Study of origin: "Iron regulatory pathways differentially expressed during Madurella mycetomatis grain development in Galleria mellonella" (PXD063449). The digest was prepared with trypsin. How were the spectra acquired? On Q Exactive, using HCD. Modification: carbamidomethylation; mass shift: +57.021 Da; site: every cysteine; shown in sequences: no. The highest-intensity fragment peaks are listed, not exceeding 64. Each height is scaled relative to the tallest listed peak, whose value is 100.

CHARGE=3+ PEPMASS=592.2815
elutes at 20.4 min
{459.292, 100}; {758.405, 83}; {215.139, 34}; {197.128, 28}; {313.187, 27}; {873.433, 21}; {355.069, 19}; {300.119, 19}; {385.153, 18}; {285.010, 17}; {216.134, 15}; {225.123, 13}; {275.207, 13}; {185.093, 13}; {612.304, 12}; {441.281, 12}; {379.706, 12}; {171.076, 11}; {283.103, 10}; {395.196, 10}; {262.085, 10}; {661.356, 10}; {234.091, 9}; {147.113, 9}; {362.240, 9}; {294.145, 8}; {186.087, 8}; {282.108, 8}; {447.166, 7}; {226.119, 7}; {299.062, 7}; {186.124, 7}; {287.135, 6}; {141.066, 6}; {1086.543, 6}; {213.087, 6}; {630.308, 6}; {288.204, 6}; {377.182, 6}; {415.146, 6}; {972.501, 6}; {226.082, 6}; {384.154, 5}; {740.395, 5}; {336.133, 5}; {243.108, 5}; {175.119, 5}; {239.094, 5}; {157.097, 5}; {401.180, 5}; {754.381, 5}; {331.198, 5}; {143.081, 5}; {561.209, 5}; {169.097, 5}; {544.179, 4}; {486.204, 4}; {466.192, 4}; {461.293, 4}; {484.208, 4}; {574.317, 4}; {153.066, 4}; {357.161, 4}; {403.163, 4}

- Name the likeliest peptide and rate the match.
  ELCTGQNVDPSDPSKK [confident]

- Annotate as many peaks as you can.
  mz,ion
147.113,y1
275.207,y2
362.240,y3
459.292,y4
574.317,y5
661.356,y6
758.405,y7
379.706,y7^2
873.433,y8
972.501,y9
1086.543,y10
403.163,b3
441.281,y4-H2O
740.395,y7-H2O
225.123,b2-H2O
385.153,b3-H2O
486.204,b4-H2O
215.139,a2
157.097,internal PS-CO
185.093,internal PS
186.087,internal GQ
213.087,internal DP
216.134,internal SK
234.091,internal CT-CO
243.108,internal QN
262.085,internal CT
282.108,internal DPS-H2O
287.135,internal TGQ
300.119,internal DPS
313.187,internal PSK
401.180,internal TGQN
415.146,internal DPSD
447.166,internal CTGQ
484.208,internal PSDPS
612.304,internal PSDPSK

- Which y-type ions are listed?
  y1, y2, y3, y4, y5, y6, y7, y8, y9 and y10.

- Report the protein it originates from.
  Peptidyl-prolyl cis-trans isomerase (MMYC01_203505, A0A175W703), residues 54 to 69.

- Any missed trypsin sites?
  1 found, after K15.